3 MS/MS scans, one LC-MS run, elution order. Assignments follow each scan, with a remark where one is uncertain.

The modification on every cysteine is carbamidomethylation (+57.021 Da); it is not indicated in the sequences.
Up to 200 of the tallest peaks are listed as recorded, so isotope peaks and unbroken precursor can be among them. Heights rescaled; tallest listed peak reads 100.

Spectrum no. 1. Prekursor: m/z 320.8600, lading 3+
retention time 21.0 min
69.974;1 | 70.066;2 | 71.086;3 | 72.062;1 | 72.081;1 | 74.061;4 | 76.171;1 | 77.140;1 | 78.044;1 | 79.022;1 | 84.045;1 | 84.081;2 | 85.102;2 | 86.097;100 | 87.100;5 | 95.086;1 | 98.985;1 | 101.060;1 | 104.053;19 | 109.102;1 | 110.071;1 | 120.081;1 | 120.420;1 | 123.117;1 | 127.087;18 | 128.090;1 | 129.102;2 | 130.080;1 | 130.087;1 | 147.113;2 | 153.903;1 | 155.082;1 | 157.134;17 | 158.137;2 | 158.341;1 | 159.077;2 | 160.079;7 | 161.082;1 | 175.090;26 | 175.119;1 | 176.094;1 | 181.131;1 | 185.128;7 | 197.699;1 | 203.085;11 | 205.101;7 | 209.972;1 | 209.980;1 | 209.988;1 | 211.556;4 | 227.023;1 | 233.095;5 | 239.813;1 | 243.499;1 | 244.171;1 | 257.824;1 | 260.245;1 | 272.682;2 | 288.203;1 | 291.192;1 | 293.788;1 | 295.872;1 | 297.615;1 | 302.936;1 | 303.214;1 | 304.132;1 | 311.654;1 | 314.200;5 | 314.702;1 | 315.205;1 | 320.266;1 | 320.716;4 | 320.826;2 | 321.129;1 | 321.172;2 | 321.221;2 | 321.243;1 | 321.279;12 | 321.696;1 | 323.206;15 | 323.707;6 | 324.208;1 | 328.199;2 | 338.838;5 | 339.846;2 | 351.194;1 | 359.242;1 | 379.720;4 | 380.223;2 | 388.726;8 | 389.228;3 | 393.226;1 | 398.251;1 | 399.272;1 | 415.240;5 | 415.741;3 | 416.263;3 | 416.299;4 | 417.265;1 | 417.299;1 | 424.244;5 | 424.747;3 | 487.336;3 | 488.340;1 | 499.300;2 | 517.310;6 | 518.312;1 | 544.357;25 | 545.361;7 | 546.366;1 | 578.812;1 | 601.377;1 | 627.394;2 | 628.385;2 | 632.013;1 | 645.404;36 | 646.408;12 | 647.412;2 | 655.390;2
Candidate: LAMTGAIRK (0.99)
What each peak is:
mz,ion
74.06,y1++
84.08,immonium K-NH3
86.10,immonium L/I
87.10,immonium L/I isotope
104.05,immonium M
129.10,y1-H2O
130.09,y1-NH3
147.11,y1
157.13,a2
158.14,a2 isotope
159.08,int(TG)
175.09,int(AM-CO)
176.09,int(AM-CO) isotope
185.13,b2
203.09,int(AM)
205.10,int(MT-CO)
233.10,int(MT)
244.17,y4++
272.68,y5++
303.21,y2
304.13,int(AMT)
314.20,y6-H2O++
314.70,y6-H2O++ isotope
315.21,y6-H2O++ 2nd isotope
323.21,y6++
323.71,y6++ isotope
324.21,y6++ 2nd isotope
379.72,y7-H2O++
380.22,y7-H2O++ isotope
388.73,y7++
389.23,y7++ isotope
398.25,int(GAIR)
399.27,y3-NH3
415.24,y8-H2O++
415.74,y8-H2O++ isotope
416.30,y3
417.30,y3 isotope
424.24,y8++
424.75,y8++ isotope
487.34,y4
488.34,y4 isotope
544.36,y5
545.36,y5 isotope
546.37,y5 2nd isotope
627.39,y6-H2O
645.40,y6
646.41,y6 isotope
647.41,y6 2nd isotope

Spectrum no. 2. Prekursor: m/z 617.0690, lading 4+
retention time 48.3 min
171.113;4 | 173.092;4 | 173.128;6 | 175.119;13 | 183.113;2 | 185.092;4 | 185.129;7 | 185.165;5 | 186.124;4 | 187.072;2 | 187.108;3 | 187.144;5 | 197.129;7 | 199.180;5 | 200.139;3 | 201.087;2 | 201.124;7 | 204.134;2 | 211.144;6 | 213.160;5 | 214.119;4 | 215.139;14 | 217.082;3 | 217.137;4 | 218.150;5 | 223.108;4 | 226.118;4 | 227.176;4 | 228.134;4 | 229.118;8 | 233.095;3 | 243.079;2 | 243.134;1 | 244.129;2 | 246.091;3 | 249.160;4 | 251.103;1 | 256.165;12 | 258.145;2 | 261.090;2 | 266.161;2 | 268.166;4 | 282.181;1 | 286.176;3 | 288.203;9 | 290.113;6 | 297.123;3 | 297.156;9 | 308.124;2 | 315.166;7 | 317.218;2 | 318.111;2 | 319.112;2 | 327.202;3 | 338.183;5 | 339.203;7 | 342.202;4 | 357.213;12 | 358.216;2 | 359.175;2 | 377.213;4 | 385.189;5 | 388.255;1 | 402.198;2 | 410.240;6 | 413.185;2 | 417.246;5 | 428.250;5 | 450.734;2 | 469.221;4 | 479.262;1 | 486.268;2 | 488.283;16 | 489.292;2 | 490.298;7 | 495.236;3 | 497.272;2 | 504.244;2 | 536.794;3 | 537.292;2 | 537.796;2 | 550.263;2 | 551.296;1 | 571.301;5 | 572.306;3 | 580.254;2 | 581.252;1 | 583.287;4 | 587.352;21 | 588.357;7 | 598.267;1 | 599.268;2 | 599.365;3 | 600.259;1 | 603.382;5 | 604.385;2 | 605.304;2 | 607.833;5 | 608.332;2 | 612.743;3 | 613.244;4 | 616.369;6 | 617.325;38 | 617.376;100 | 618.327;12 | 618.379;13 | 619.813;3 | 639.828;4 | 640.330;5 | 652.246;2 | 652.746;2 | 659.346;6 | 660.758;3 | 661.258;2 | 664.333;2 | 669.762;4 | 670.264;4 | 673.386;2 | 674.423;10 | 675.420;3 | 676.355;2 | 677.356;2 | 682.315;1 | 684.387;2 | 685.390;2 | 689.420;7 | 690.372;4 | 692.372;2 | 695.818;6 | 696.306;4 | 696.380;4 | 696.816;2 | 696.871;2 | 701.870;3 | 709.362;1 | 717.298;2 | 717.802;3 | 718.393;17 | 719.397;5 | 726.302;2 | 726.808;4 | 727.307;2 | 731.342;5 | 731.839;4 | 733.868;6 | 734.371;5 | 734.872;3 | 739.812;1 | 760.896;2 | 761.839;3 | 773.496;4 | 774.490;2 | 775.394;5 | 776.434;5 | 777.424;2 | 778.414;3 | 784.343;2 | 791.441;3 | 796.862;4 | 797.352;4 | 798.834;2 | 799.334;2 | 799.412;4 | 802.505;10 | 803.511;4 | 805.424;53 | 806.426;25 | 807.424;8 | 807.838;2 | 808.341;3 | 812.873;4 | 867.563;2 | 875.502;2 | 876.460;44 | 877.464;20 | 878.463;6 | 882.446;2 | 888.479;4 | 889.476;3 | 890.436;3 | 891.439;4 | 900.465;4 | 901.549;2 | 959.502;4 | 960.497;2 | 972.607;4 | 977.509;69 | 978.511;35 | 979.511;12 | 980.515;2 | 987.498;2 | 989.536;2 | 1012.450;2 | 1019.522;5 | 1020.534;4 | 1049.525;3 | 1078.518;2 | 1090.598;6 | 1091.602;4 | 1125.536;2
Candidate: AM(ox)RPVIDTVDLLLDLHSM(ox)HEK (0.55)
What each peak is:
mz,ion
258.15,y2-H2O
450.73,b8++
571.30,b5
572.31,b5 isotope
583.29,y5-CH4SO
619.81,y10++
676.36,y11++
684.39,b6
685.39,b6 isotope
701.87,y12-CH4SO++
733.87,y12++
734.37,y12++ isotope
734.87,y12++ 2nd isotope
784.34,y6
799.41,b7
882.45,b8-H2O
891.44,y15++
900.47,b8
1012.45,y8
1125.54,y9

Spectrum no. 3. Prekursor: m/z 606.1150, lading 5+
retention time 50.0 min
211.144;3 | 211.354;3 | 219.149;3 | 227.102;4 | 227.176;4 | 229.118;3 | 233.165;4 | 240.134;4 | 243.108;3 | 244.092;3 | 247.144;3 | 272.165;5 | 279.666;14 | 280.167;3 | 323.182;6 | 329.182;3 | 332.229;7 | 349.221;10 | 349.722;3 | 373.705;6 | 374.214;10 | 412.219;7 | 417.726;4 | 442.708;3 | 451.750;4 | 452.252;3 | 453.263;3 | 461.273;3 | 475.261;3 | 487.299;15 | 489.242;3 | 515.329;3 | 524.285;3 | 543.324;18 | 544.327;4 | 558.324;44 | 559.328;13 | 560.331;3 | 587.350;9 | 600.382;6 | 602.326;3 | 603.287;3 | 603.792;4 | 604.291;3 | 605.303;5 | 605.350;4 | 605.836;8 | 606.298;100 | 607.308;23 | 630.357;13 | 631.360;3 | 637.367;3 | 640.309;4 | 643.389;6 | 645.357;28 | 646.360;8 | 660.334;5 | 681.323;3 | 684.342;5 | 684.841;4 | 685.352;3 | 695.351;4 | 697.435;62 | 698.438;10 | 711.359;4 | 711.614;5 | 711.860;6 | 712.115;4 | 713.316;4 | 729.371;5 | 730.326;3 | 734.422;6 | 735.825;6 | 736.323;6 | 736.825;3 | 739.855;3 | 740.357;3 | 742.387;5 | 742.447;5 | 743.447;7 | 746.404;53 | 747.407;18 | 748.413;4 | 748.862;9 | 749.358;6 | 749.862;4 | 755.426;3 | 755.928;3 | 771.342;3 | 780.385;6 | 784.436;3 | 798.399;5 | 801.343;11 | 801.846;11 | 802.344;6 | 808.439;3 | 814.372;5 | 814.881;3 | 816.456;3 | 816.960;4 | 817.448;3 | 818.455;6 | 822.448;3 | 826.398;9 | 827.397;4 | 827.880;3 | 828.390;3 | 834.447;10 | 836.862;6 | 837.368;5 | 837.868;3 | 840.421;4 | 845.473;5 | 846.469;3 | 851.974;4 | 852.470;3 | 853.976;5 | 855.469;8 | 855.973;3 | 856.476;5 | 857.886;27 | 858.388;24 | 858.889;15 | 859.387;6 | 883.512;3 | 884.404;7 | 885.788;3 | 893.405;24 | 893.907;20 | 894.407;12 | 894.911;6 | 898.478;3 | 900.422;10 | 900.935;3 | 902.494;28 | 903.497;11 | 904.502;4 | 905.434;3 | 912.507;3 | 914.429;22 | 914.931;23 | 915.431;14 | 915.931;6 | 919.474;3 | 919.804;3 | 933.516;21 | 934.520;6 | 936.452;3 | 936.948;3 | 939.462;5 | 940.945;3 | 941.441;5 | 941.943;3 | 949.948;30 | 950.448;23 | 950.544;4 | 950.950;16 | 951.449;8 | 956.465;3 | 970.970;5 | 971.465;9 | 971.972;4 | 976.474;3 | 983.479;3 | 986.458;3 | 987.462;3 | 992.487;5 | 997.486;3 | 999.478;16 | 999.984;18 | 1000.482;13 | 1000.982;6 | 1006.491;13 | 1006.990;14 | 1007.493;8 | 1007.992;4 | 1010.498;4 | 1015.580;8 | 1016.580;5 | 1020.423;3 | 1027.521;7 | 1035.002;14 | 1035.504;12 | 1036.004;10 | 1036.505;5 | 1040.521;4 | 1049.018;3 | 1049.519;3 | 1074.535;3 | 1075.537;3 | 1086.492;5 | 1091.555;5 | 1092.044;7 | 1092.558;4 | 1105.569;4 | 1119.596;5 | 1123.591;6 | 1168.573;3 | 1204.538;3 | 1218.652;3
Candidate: IASTMGRDEGWLAEHMLILGVTSPEGKK (0.90)
What each peak is:
mz,ion
279.67,y5++
280.17,y5++ isotope
323.18,y6++
332.23,y3
373.71,y7++
412.22,int(PEGK)
451.75,y9++
452.25,y9++ isotope
461.27,y4
558.32,y5
559.33,y5 isotope
560.33,y5 2nd isotope
645.36,y6
646.36,y6 isotope
729.37,y7-NH3
746.40,y7
747.41,y7 isotope
748.41,y7 2nd isotope
755.43,y14++
755.93,y14++ isotope
827.88,b15++
845.47,y8
846.47,y8 isotope
855.47,y16++
855.97,y16++ isotope
856.48,y16++ 2nd isotope
884.40,b16-H2O++
893.41,b16++
893.91,b16++ isotope
894.41,b16++ 2nd isotope
894.91,b16++ 3rd isotope
902.49,y9
903.50,y9 isotope
904.50,y9 2nd isotope
940.95,b17-H2O++
941.44,b17-NH3++
941.94,b17-NH3++ isotope
949.95,b17++
950.45,b17++ isotope
950.95,b17++ 2nd isotope
951.45,b17++ 3rd isotope
997.49,b18-H2O++
1006.49,b18++
1006.99,b18++ isotope
1007.49,b18++ 2nd isotope
1007.99,b18++ 3rd isotope
1015.58,y10
1016.58,y10 isotope
1204.54,b11
Probable second peptide in the scan: IAAALHEQVWPLLAAGR (3+), giving y4 374.21, y5 487.30, y6 600.38, y7 697.44, b8 834.45, y8 883.51, b9 933.52, b10 1119.60

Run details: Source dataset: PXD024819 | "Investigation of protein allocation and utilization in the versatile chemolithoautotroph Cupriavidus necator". This one is from Cupriavidus necator H16. The sample: strain: H16 (DSM 428); genome: GCA_000009285.2; material: whole cells; setting: chemostat steady state; medium: minimal medium, ammonium limitation (fructose carbon source); dilution rate: 0.20 per hour. The digest was prepared with trypsin. For these measurements the instrument was Q Exactive HF and fragmentation was done by HCD.